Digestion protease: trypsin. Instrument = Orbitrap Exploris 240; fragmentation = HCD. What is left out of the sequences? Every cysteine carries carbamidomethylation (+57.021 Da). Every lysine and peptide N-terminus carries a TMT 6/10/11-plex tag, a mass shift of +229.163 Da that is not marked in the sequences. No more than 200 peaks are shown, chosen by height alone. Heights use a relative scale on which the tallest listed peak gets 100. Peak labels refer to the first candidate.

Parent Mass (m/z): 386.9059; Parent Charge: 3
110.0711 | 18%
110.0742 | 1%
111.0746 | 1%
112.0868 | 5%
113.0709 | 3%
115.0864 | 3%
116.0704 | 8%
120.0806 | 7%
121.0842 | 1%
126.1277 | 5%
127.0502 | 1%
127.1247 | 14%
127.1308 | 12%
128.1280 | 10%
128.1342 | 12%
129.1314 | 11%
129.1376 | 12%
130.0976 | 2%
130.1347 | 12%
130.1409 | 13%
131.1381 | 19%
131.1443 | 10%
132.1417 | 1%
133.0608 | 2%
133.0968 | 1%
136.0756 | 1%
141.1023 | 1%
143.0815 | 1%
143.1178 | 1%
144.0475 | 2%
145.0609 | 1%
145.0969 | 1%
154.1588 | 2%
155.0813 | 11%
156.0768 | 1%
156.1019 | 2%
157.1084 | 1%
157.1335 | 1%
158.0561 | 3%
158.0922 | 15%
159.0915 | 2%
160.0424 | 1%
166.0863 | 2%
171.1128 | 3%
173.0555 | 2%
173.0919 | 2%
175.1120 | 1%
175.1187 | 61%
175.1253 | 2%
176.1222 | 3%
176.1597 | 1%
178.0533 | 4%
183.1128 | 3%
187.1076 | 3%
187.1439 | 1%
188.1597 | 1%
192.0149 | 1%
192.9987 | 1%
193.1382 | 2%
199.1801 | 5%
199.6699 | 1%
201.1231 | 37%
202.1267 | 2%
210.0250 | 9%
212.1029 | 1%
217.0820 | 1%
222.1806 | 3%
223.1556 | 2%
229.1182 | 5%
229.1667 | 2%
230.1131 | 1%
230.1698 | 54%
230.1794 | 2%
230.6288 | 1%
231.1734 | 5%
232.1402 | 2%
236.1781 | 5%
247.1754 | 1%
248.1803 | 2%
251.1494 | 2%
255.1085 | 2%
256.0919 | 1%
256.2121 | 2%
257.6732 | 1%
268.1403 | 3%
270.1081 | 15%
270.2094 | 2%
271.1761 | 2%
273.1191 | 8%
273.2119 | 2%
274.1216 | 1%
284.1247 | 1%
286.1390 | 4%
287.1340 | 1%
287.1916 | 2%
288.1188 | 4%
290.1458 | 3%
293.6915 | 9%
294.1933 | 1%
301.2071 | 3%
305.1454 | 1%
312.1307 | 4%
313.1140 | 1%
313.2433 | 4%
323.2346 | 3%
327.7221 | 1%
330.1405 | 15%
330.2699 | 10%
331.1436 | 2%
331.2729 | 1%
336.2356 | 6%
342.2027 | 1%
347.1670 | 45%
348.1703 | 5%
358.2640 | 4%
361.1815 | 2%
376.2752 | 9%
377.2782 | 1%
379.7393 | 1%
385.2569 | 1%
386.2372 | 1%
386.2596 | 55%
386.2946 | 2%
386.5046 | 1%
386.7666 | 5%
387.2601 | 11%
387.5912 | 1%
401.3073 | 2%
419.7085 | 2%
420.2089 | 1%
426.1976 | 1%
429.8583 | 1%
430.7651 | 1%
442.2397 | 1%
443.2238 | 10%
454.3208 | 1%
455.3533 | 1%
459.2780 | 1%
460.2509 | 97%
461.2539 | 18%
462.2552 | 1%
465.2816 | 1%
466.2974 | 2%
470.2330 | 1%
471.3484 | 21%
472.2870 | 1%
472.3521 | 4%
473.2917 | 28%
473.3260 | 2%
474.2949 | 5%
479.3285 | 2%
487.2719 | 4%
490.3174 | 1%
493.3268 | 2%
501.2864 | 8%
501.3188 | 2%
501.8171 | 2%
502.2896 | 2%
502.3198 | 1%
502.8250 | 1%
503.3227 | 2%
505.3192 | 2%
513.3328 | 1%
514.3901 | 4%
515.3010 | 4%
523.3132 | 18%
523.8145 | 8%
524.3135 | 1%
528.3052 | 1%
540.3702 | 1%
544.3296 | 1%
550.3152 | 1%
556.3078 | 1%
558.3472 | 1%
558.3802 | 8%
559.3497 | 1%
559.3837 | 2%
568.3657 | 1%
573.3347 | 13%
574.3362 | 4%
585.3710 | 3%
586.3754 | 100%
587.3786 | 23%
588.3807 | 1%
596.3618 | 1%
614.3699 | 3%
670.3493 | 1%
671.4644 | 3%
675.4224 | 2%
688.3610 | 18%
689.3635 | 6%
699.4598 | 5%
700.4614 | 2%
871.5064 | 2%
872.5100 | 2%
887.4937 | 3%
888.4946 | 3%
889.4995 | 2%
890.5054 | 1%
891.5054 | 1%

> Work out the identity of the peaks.
112.0868 [immonium R-NH3]; 126.1277 [tag reporter]; 127.1247 [tag reporter]; 127.1308 [tag reporter]; 128.1280 [tag reporter]; 128.1342 [tag reporter]; 129.1314 [tag reporter]; 129.1376 [tag reporter]; 130.1347 [tag reporter]; 130.1409 [tag reporter]; 131.1381 [tag reporter]; 131.1443 [tag reporter]; 132.1417 [tag reporter+i]; 157.1084 [y1-H2O]; 158.0922 [y1-NH3]; 175.1187 [y1]; 176.1222 [y1+i]; 230.1698 [whole tag]; 230.6288 [y4²⁺]; 231.1734 [whole tag+i]; 271.1761 [y2-NH3]; 286.1390 [int LDG]; 442.2397 [y4-H2O]; 443.2238 [y4-NH3]; 460.2509 [y4]; 461.2539 [y4+i]; 462.2552 [y4+2i]; 556.3078 [y5-NH3]; 558.3802 [a4]; 559.3837 [a4+i]; 568.3657 [b4-H2O]; 573.3347 [y5]; 574.3362 [y5+i]; 586.3754 [b4]; 587.3786 [b4+i]; 588.3807 [b4+2i]; 671.4644 [a5]; 699.4598 [b5]; 700.4614 [b5+i]; 871.5064 [b7]; 872.5100 [b7+i]

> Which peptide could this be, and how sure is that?
#1 LTAALDGLR [good, 85%]